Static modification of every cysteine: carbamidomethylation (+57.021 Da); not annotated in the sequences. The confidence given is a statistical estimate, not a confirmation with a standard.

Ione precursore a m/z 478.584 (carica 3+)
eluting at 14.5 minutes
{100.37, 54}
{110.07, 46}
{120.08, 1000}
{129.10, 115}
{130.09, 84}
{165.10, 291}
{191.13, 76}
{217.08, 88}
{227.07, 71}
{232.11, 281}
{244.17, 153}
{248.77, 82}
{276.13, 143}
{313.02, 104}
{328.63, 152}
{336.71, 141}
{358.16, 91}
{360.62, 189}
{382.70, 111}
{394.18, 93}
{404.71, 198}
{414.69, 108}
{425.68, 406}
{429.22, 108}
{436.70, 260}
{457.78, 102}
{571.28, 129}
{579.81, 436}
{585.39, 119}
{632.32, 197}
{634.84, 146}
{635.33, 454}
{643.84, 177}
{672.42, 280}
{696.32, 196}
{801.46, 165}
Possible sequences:
1. FQDELESGKRPK | confident
Formula: C62H100N18O21
Calculated monoisotopic mass: 1432.7310 Da
Share of listed intensity explained: 54%
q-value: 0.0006
From protein: U2 snRNP-associated SURP motif-containing protein (U2SURP, O15042)
Location: 854-865
Observed mass: 1432.730 Da
Order taken from the database: D3-E4, G8-R10, P11-K12
Peak assignments: 120.08 -> imm(F), 129.10 -> y1-H2O, 130.09 -> y1-NH3, 217.08 -> int(ES), 244.17 -> y2, 276.13 -> b2, 336.71 -> y6²⁺, 358.16 -> int(DEL), 457.78 -> y8²⁺, 579.81 -> y10²⁺, 585.39 -> y5, 634.84 -> y11-H2O²⁺, 635.33 -> y11-NH3²⁺, 643.84 -> y11²⁺, 672.42 -> y6, 801.46 -> y7

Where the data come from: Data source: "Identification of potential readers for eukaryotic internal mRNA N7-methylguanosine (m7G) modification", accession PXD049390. Organism: Homo sapiens. Peptides were produced with trypsin as the protease. For these measurements the instrument was Orbitrap Fusion Lumos.